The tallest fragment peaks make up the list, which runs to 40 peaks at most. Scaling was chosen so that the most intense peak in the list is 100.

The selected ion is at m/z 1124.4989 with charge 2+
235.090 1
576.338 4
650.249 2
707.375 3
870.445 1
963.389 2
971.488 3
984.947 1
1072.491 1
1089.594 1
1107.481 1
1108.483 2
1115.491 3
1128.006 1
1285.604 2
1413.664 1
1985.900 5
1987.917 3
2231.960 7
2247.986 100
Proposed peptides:
  MMC(+57.02)LNGQQGEQTYMSTLQK - 90%
Molecular formula: C91H150N26O32S4
Share of listed intensity explained: 89%
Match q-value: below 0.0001
Residues whose order the peaks leave open: C3-N5, G6-Q7, G9-Q11, S15-K19
Peak identities: 576.338 is y5; 707.375 is y6; 870.445 is y7; 971.488 is y8; 1285.604 is y11; 1413.664 is y12; 1985.900 is y17; 650.249 is b5; 963.389 is b8; 984.947 is y17-NH3 2+; 235.090 is a2; 1115.491 is precursor-H2O 2+; 2247.986 is precursor

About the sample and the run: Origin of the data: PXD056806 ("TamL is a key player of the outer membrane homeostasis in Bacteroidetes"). Material from Flavobacterium johnsoniae was analysed. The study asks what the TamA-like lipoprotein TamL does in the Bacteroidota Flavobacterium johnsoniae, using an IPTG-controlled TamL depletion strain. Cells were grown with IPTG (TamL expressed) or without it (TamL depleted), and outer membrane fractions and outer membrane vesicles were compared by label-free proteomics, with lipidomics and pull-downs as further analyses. Sample conditions: medium: CYE medium. The proteins were cleaved with trypsin. The mass spectrometer used for acquisition was timsTOF Pro.